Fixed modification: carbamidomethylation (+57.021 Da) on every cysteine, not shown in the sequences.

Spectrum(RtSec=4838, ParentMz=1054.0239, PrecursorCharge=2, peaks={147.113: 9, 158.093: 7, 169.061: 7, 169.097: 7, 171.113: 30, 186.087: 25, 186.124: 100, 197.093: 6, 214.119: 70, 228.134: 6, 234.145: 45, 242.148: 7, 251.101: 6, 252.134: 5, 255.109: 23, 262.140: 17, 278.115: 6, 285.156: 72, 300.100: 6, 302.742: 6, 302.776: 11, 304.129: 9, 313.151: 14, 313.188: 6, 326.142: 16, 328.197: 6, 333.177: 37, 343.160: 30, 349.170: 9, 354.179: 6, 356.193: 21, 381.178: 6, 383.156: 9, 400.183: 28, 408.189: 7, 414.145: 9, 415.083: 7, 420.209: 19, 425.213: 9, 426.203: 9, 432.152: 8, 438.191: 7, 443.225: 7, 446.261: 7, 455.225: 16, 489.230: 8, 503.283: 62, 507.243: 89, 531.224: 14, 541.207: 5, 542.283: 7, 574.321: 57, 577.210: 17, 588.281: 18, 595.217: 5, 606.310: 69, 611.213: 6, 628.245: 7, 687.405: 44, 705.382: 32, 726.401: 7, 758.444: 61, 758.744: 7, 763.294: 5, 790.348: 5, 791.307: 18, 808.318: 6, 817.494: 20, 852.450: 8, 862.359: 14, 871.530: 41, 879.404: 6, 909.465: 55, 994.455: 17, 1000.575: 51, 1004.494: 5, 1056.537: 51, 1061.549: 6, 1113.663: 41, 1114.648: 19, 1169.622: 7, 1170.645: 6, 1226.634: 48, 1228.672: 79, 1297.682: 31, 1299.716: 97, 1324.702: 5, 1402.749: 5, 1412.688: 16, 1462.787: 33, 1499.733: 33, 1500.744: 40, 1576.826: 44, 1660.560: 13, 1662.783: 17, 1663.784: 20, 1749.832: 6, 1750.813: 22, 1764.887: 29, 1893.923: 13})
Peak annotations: y1 (147.113) | y2 (262.140) | y3 (333.177) | y4 (446.261) | y5 (503.283) | y6 (574.321) | y7 (687.405) | y8 (758.444) | y9 (871.530) | y10 (1000.575) | y11 (1113.663) | y12 (1228.672) | y13 (1299.716) | y14 (1462.787) | y15 (1576.826) | y17 (1764.887) | y18 (1893.923) | b2 (214.119) | b3 (343.160) | b4 (400.183) | b5 (531.224) | b2-17 (197.093) | b4-17 (383.156) | b6-17 (628.245) | b7-17 (791.307) | a2 (186.124) | internal GL (171.113) | internal LAG (242.148) | internal NY (278.115) | internal ALAG (313.188) | internal EGMN (432.152)
Interpretation: NVEGMNYADIEIALAGLADK (0.99)
Molecular formula: C91H147N23O32S | Mass error: +1.4 ppm | Bond coverage: 18 of 19 | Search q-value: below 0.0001 | Protein match: Dihydrolipoyllysine-residue succinyltransferase component of 2-oxoglutarate dehydrogenase complex, mitochondrial (Dlst, Q9VGQ1) | Position in protein: 349-368 | Taxon: Drosophila melanogaster

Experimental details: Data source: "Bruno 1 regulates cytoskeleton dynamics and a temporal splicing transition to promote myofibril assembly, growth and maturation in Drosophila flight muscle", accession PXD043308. Species of origin: Drosophila melanogaster. Sample conditions: material: flight muscle. Digestion was done with trypsin. Which instrument and fragmentation? Q Exactive HF and HCD.